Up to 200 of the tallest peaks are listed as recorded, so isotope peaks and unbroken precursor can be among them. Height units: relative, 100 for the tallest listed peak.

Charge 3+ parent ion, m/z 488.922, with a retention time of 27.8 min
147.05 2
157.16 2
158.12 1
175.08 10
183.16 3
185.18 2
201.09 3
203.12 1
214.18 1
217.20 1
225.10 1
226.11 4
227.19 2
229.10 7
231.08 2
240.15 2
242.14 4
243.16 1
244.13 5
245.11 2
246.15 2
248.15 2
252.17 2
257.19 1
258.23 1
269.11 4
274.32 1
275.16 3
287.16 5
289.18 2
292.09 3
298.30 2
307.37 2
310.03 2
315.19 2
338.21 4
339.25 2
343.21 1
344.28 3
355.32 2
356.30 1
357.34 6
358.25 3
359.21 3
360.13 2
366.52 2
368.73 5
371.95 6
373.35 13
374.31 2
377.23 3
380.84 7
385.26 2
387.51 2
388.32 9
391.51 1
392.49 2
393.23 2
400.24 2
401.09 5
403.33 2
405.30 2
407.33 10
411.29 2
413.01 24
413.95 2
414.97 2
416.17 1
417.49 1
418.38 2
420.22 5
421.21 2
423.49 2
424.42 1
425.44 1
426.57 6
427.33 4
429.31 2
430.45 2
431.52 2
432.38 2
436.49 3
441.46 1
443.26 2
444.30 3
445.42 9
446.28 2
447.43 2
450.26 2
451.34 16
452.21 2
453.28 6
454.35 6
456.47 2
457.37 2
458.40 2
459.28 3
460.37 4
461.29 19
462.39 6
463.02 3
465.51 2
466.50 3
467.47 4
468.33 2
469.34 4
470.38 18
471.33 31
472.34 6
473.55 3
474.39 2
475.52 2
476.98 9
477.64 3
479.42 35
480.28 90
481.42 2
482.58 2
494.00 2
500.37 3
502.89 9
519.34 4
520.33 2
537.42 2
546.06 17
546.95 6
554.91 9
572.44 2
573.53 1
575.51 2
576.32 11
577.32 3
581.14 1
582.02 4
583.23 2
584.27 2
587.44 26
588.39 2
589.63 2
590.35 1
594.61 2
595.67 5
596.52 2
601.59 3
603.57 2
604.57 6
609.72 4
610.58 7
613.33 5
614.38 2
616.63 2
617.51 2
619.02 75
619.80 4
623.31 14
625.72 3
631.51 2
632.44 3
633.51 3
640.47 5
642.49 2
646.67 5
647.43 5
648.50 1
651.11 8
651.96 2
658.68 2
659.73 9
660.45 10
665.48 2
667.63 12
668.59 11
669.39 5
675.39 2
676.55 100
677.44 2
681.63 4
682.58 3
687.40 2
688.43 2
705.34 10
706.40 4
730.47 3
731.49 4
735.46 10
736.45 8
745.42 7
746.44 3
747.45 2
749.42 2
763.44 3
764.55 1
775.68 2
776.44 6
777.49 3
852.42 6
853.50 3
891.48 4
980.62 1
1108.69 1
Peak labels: 229.10 = b2+, 275.16 = y2+, 357.34 = b3+, 413.01 = y9+++, 445.42 = b7++, 451.34 = y10+++, 461.29 = y3+, 462.39 = y3+ M+1, 502.89 = b8++, 546.06 = y8-H2O++, 554.91 = y8++, 576.32 = y4+, 577.32 = y4+ M+1, 613.33 = b5+, 614.38 = b5+ M+1, 619.02 = y9++, 659.73 = b10++, 667.63 = y10-H2O++, 676.55 = y10++, 705.34 = y5+, 706.40 = y5+ M+1, 852.42 = y6+, 853.50 = y6+ M+1
Top candidate: IDKQKFEDWQK, probability 99%
Molecular formula: C67H101N17O20
Monoisotopic mass: 1463.7409 Da
Explained intensity: 33%
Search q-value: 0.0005

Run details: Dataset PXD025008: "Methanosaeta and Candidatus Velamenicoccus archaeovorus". The sample: run type: fraction series; organism: Methanosaeta and Candidatus Velamenicoccus archaeovorus (enrichment culture); material: cells; medium: methanogenic medium with limonene as carbon source; extract: 10 000 S pellet (10kS cells); fraction: gel slice 10. The digesting enzyme was trypsin. Peptides were fragmented with CID and the spectra were recorded on LTQ Orbitrap Velos. Fragment tolerance: 0.5 m/z.